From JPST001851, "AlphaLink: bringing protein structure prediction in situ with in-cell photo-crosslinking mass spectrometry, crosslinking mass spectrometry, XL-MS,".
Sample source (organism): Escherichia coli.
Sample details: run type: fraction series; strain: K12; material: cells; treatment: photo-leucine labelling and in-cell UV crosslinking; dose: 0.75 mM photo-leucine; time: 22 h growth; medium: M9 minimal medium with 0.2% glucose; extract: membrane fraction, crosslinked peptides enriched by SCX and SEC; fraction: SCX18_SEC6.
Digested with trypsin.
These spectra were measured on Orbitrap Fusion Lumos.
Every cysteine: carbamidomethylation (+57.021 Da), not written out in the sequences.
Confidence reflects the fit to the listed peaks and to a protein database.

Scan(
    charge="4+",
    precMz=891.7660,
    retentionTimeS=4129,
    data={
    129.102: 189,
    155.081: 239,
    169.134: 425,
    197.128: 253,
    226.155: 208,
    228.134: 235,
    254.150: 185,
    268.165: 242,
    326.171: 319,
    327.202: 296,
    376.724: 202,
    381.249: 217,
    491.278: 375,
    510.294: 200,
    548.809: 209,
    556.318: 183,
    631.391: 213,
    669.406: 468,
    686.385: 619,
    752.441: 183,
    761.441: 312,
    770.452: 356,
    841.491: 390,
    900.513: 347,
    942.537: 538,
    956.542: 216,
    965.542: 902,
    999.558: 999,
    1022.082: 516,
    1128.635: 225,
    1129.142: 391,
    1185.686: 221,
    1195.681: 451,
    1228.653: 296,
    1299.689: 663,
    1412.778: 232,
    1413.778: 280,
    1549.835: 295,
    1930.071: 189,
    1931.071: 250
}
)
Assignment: RLGSAALTATGPVLNVLPLGIHIAAQETLPELATR
Match confidence: 0.99
Theoretical neutral mass: 3563.0199 Da | Error: +4.2 ppm | Explained intensity: 92% | Bond coverage: 17 of 34 | Source protein: Enterobactin synthase component F (entF, Q8XBV9) | Precursor neutral mass: 3563.035 Da | Order not shown by the fragments: R1-A6, N15-V16, P18-I21, A25-E27, T28-L29, P30-R35
Labelled peaks: [(155.081, "internal GP"), (169.134, "internal PV-CO"), (197.128, "internal PV"), (228.134, "internal LN"), (254.150, "internal GPV"), (268.165, "internal PLG"), (327.202, "internal VLN"), (376.724, "b8-H2O++"), (381.249, "internal LPLG"), (491.278, "b11-H2O++"), (548.809, "b12++"), (556.318, "b6"), (631.391, "internal PLGIHI"), (669.406, "b7"), (686.385, "y6"), (752.441, "b8-H2O"), (761.441, "b16++"), (770.452, "b8"), (841.491, "b9"), (900.513, "y8"), (942.537, "b10"), (956.542, "y18-H2O++"), (965.542, "y18++"), (999.558, "b11"), (1022.082, "y19++"), (1128.635, "y21++"), (1129.142, "y21++ 13C"), (1195.681, "b13"), (1228.653, "y11"), (1299.689, "y12"), (1412.778, "y13"), (1413.778, "y13 13C"), (1549.835, "y14"), (1930.071, "y18"), (1931.071, "y18 13C")]